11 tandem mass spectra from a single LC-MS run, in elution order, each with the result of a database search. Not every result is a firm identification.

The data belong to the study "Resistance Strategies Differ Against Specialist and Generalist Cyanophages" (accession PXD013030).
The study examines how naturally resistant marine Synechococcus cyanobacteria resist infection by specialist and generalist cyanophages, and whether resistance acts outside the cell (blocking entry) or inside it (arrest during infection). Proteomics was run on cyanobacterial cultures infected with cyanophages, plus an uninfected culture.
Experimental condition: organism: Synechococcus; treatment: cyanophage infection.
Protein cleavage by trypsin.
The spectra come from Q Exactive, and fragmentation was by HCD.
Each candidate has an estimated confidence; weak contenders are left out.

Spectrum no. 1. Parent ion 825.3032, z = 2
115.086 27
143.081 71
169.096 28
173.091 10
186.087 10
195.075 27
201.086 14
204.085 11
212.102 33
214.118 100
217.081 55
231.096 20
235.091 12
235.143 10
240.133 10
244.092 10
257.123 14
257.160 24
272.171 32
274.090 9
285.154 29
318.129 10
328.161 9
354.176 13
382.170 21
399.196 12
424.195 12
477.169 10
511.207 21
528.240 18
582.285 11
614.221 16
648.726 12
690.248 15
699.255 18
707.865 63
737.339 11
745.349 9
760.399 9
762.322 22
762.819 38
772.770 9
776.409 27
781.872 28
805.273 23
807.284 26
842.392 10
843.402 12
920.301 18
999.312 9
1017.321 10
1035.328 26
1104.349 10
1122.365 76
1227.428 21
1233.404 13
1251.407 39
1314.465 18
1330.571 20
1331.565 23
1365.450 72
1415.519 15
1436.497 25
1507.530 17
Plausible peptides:
1. AAAANESDDSGTDSTES with a sodium ion in place of a proton (+21.982 Da) (unlocalised) (prob. 0.90)
Fragment assignments: 235.091 is y2+, 805.273 is y8+, 920.301 is y9+, 1035.328 is y10+, 1122.365 is y11+, 1251.407 is y12+, 1365.450 is y13+, 1436.497 is y14+, 1507.530 is y15+, 143.081 is b2+, 214.118 is b3+, 285.154 is b4+, 399.196 is b5+, 528.240 is b6+, 1227.428 is b13+, 1314.465 is b14+, 1415.519 is b15+, 217.081 is y2-H2O+, 318.129 is y3-H2O+, 1017.321 is y10-H2O+, 1104.349 is y11-H2O+, 1233.404 is y12-H2O+, 382.170 is b5-NH3+, 511.207 is b6-NH3+, 115.086 is a2+, 257.160 is a4+, 186.087 is int(AN), 231.096 is int(TE), 244.092 is int(NE), 257.123 is int(AAN), 328.161 is int(AAAN)

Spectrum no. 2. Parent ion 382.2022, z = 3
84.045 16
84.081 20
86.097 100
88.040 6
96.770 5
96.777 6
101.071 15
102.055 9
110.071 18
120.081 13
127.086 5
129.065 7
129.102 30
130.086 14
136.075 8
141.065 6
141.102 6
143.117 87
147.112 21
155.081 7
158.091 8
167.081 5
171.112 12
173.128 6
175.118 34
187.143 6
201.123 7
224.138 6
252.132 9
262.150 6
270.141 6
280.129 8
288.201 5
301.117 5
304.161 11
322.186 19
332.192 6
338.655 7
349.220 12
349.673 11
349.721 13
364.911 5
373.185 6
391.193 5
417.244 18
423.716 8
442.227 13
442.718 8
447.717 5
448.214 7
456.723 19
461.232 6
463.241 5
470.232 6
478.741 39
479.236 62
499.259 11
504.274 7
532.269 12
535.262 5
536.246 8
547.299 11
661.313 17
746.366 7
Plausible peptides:
1. GIQK[Carbamidomethyl]EDIER (prob. 0.75)
Fragment assignments: 175.118 is y1+, 304.161 is y2+, 417.244 is y3+, 532.269 is y4+, 661.313 is y5+, 423.716 is y6++, 171.112 is b2+, 158.091 is y1-NH3+, 478.741 is y7-H2O++, 479.236 is y7-NH3++, 143.117 is a2+, 84.045 is Imm-E-H2O, 86.097 is Imm-L/I, 88.040 is Imm-D, 101.071 is Imm-Q, 102.055 is Imm-E

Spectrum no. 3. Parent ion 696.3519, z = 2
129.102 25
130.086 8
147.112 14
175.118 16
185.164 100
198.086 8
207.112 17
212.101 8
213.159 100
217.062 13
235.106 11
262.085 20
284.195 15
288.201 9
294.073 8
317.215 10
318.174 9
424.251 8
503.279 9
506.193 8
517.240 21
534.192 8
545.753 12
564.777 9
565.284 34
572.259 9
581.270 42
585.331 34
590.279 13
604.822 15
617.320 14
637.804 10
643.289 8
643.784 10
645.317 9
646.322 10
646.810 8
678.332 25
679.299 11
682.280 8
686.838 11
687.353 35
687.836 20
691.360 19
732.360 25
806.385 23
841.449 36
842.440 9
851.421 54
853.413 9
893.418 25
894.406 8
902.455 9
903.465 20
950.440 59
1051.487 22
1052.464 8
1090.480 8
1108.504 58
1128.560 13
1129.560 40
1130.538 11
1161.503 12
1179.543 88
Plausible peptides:
1. VLAGTGSN[Deamidated]STGEAVK (prob. 0.99)
Bonds covered: 11 of 14
Fragment assignments: 147.112 is y1+, 317.215 is y3+, 503.279 is y5+, 691.360 is y7+, 806.385 is y8+, 893.418 is y9+, 950.440 is y10+, 1051.487 is y11+, 1108.504 is y12+, 1179.543 is y13+, 590.279 is y13++, 646.810 is y14++, 213.159 is b2+, 284.195 is b3+, 129.102 is y1-H2O+, 130.086 is y1-NH3+, 517.240 is y11-H2O++, 545.753 is y12-H2O++, 581.270 is y13-H2O++, 637.804 is y14-H2O++, 424.251 is b5-H2O+, 185.164 is a2+, 687.353 is parent-H2O++, 687.836 is parent-NH3++

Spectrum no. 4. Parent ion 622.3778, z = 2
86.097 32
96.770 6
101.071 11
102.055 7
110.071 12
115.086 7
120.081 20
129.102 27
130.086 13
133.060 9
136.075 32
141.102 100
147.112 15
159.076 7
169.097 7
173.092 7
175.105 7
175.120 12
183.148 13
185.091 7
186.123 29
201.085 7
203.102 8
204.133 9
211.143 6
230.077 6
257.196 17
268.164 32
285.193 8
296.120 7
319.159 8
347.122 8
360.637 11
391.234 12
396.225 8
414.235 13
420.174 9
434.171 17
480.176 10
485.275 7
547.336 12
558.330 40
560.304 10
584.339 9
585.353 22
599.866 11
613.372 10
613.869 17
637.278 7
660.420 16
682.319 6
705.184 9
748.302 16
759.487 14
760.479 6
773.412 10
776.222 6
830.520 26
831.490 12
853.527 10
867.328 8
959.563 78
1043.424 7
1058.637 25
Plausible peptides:
1. [Carbamidomethyl]-KVEAIVRPFK (prob. 0.50)
2. K[Carbamidomethyl]VEAIVRPFK (prob. 0.35)
Fragment assignments (best match): 147.112 is y1+, 391.234 is y3+, 547.336 is y4+, 759.487 is y6+, 830.520 is y7+, 959.563 is y8+, 1058.637 is y9+, 186.123 is b1+, 285.193 is b2+, 414.235 is b3+, 485.275 is b4+, 853.527 is b7+, 129.102 is y1-H2O+, 130.086 is y1-NH3+, 268.164 is b2-NH3+, 396.225 is b3-H2O+, 257.196 is a2+, 613.372 is parent-H2O++, 613.869 is parent-NH3++, 173.092 is int(EA-CO), 201.085 is int(EA), 86.097 is Imm-L/I, 102.055 is Imm-E, 120.081 is Imm-F

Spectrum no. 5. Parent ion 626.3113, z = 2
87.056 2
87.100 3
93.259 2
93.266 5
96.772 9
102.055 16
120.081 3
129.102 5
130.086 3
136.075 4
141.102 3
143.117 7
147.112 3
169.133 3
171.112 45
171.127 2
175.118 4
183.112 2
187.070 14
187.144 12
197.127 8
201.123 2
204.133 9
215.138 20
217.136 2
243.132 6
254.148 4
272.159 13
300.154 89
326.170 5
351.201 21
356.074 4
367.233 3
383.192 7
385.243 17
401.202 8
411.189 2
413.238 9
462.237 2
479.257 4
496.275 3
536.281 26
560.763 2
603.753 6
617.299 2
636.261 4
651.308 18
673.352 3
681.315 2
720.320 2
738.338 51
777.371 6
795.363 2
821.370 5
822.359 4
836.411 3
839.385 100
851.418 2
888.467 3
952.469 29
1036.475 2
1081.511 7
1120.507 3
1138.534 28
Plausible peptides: no peptide assigned

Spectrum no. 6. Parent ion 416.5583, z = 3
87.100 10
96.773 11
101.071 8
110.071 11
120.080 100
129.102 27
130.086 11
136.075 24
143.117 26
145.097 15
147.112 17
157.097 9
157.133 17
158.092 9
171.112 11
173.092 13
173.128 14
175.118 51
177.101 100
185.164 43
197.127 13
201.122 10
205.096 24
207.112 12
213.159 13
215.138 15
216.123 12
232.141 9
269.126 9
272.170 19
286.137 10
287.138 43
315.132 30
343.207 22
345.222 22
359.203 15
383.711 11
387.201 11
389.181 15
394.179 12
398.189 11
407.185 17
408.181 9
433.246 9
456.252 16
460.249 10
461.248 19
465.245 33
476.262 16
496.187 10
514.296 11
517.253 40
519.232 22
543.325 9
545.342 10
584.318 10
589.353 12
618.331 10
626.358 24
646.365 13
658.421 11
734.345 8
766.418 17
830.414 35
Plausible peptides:
1. GFIVGM[Oxidation]GLATHK at M+1 (prob. 0.99)
Bonds covered: 7 of 11
Fragment assignments: 147.112 is y1+, 456.252 is y4+, 626.358 is y6+, 387.201 is y7++, 830.414 is y8+, 465.245 is y9++, 205.096 is b2+, 129.102 is y1-H2O+, 130.086 is y1-NH3+, 766.418 is y8-CH4SO+, 433.246 is y9-CH4SO++, 177.101 is a2+, 389.181 is int(M[Oxidation]GLA), 110.071 is Imm-H, 120.080 is Imm-F

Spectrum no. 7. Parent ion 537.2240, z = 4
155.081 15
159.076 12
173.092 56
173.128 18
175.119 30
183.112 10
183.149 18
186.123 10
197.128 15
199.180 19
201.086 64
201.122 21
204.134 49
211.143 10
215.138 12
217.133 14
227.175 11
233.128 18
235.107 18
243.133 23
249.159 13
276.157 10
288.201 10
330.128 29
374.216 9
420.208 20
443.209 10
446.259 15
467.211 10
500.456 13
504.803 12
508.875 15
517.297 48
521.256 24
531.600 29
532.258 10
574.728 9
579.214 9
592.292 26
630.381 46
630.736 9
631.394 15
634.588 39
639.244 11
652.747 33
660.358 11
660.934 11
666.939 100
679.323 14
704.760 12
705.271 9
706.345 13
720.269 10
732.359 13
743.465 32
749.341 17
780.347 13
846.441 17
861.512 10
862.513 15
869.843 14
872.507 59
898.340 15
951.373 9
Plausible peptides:
1. FPYTTQMEGPNYSATSEGK, carrying a calcium ion in place of two protons (+37.947 Da) at an undetermined site (prob. 0.90)
Fragment assignments: 204.134 is y2+, 420.208 is y4+, 521.256 is y5+, 592.292 is y6+, 679.323 is y7+, 639.244 is y12++, 704.760 is y13++, 869.843 is y16++, 951.373 is y17++, 500.456 is y18++++, 186.123 is y2-H2O+, 630.736 is y12-NH3++, 217.133 is a2+

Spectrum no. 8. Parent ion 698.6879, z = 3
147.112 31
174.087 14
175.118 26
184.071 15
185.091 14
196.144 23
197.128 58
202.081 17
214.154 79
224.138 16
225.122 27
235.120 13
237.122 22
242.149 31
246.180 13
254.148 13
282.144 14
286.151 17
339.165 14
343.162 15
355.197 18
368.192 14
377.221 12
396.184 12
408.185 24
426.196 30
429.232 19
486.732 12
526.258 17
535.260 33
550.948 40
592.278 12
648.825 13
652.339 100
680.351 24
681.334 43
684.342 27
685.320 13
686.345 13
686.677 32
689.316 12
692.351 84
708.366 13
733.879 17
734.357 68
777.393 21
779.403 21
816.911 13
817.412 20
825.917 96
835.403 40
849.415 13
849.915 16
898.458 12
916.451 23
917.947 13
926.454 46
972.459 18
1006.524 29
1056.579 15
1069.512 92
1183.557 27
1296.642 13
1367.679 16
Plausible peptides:
1. QLGGSPSVALNPHTPMEMVK at M+1 (prob. 0.99)
Bonds covered: 14 of 19
Fragment assignments: 147.112 is y1+, 246.180 is y2+, 377.221 is y3+, 734.357 is y6+, 835.403 is y7+, 972.459 is y8+, 486.732 is y8++, 1069.512 is y9+, 535.260 is y9++, 1183.557 is y10+, 592.278 is y10++, 1296.642 is y11+, 648.825 is y11++, 1367.679 is y12+, 684.342 is y12++, 733.879 is y13++, 777.393 is y14++, 825.917 is y15++, 926.454 is y18++, 242.149 is b2+, 680.351 is b14++, 526.258 is y9-H2O++, 816.911 is y15-H2O++, 817.412 is y15-NH3++, 917.947 is y18-NH3++, 224.138 is b2-H2O+, 225.122 is b2-NH3+, 282.144 is b3-NH3+, 339.165 is b4-NH3+, 426.196 is b5-NH3+, 708.366 is b8-H2O+, 779.403 is b9-H2O+, 1006.524 is b11-H2O+, 849.915 is b17-H2O++, 214.154 is a2+, 692.351 is parent-H2O+++, 184.071 is int(GGS-H2O), 185.091 is int(SP), 202.081 is int(GGS), 235.120 is int(PH), 355.197 is int(PSVA)

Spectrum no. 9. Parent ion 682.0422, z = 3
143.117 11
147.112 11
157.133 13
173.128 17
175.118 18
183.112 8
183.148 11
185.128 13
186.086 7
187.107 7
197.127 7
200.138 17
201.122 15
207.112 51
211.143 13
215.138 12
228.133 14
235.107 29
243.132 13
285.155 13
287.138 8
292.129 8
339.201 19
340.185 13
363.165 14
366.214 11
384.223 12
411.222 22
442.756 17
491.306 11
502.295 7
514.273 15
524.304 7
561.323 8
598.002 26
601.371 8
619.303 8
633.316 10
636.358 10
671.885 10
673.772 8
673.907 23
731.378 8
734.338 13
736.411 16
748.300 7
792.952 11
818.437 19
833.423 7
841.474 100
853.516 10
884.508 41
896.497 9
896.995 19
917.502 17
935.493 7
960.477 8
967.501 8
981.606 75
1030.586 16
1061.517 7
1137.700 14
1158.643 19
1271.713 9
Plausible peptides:
1. AYQPLEAIQLVK[Carbamidomethyl]ENATAK (prob. 0.90)
Bonds covered: 11 of 17
Fragment assignments: 147.112 is y1+, 633.316 is y6+, 818.437 is y7+, 917.502 is y8+, 1030.586 is y9+, 1158.643 is y10+, 671.885 is y12++, 736.411 is y13++, 792.952 is y14++, 841.474 is y15++, 561.323 is y15+++, 235.107 is b2+, 363.165 is b3+, 200.138 is y2-H2O+, 201.122 is y2-NH3+, 187.107 is y4-NH3++, 896.497 is y16-H2O++, 896.995 is y16-NH3++, 207.112 is a2+, 339.201 is int(QPL), 340.185 is int(PLE), 411.222 is int(PLEA), 524.304 is int(PLEAI)

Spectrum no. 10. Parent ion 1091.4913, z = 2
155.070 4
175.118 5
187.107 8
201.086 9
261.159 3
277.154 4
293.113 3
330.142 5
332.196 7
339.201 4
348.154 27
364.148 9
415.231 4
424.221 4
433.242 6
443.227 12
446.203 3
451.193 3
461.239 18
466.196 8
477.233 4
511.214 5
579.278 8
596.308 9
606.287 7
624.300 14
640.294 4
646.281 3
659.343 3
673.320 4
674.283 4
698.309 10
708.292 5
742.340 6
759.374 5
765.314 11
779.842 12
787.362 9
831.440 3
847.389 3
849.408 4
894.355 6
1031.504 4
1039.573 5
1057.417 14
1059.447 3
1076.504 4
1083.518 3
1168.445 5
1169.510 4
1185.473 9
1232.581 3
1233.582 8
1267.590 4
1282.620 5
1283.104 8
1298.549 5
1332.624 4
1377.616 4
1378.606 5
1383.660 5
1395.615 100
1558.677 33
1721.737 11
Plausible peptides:
1. EAFLYYPIQYEGQEC[Carbamidomethyl]SK[Carbamidomethyl] (prob. 0.70)
Fragment assignments: 451.193 is y3+, 708.292 is y5+, 765.314 is y6+, 894.355 is y7+, 1057.417 is y8+, 1185.473 is y9+, 1298.549 is y10+, 1395.615 is y11+, 698.309 is y11++, 1558.677 is y12+, 779.842 is y12++, 1721.737 is y13+, 201.086 is b2+, 348.154 is b3+, 461.239 is b4+, 624.300 is b5+, 787.362 is b6+, 187.107 is y1-NH3+, 1168.445 is y9-NH3+, 1377.616 is y11-H2O+, 330.142 is b3-H2O+, 443.227 is b4-H2O+, 606.287 is b5-H2O+, 433.242 is a4+, 596.308 is a5+, 261.159 is int(FL), 277.154 is int(LY), 293.113 is int(YE), 332.196 is int(AFL), 339.201 is int(PIQ), 424.221 is int(FLY)

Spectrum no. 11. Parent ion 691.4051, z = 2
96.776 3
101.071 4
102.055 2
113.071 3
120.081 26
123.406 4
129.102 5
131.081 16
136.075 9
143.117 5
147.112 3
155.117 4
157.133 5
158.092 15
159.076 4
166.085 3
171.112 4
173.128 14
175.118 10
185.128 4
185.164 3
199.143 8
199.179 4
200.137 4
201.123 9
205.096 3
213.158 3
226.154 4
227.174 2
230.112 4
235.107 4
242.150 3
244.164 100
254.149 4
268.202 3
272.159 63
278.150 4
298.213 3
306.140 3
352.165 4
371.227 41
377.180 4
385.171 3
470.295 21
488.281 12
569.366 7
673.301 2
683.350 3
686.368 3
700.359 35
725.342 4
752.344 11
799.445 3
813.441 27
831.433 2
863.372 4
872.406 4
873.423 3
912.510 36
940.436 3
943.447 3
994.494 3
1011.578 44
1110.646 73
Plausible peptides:
1. [Carbamidomethyl]-TIVVVLPDLAER (prob. 0.85)
Bonds covered: 8 of 11
Fragment assignments: 175.118 is y1+, 488.281 is y4+, 700.359 is y6+, 813.441 is y7+, 912.510 is y8+, 1011.578 is y9+, 1110.646 is y10+, 159.076 is b1+, 272.159 is b2+, 371.227 is b3+, 470.295 is b4+, 569.366 is b5+, 158.092 is y1-NH3+, 254.149 is b2-H2O+, 131.081 is a1+, 244.164 is a2+, 157.133 is int(LA-CO), 185.128 is int(LA), 185.164 is int(IV-CO), 199.143 is int(VV), 213.158 is int(IV), 298.213 is int(VVV), 102.055 is Imm-E